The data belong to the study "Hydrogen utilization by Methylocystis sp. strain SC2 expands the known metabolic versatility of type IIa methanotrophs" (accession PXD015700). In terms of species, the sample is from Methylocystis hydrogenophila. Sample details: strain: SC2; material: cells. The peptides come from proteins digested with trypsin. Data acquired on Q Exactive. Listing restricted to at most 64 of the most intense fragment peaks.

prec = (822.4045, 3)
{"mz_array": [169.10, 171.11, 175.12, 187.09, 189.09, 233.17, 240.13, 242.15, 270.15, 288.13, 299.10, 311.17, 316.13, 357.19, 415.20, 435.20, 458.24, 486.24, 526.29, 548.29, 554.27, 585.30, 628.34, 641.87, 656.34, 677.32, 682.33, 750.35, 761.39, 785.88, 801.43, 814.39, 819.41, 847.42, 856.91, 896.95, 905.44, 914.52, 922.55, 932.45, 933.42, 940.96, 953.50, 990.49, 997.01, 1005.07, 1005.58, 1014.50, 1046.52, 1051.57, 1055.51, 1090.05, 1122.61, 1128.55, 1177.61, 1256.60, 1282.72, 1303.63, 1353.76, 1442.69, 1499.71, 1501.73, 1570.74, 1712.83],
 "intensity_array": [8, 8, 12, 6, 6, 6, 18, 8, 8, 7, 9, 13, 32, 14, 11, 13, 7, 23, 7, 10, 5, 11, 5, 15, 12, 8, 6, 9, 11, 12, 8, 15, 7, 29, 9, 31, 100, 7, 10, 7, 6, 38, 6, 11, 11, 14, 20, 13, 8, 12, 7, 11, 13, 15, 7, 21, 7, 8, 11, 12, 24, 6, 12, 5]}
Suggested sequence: GLWEVAPAAAGWQNSLHEIMER, almost certain
Modified residues: none
Calculated monoisotopic mass: 2464.1958 Da
Error: -1.7 ppm
Intensity explained: 61%
Bonds covered: 16 of 21
Precursor neutral mass: 2464.192 Da
Order not shown by the fragments: G1-L2, S15-L16, H17-E18, M20-E21
Fragment annotation: 175.12 (y_1), 435.20 (y_3), 548.29 (y_4), 814.39 (y_6), 1014.50 (y_8), 1128.55 (y_9), 1256.60 (y_10), 1442.69 (y_11), 1499.71 (y_12), 750.35 (y_12++), 1570.74 (y_13), 785.88 (y_13++), 1712.83 (y_15), 856.91 (y_15++), 905.44 (y_16++), 940.96 (y_17++), 990.49 (y_18++), 171.11 (b_2), 357.19 (b_3), 486.24 (b_4), 585.30 (b_5), 656.34 (b_6), 932.45 (y_17-NH3++), 458.24 (a_4), 628.34 (a_6), 169.10 (AP internal), 240.13 (APA internal), 288.13 (WE-CO internal), 311.17 (APAA internal), 316.13 (WE internal), 415.20 (WEV internal), 554.27 (PAAAGW internal)
Looks chimeric with: TSVGESLVGDGNEVAHIDLIMGPR, charge 3, m/z 822.74; its peaks: 189.09 (b_2), 801.43 (y_7), 914.52 (y_8), 1051.57 (y_9), 1122.61 (y_10)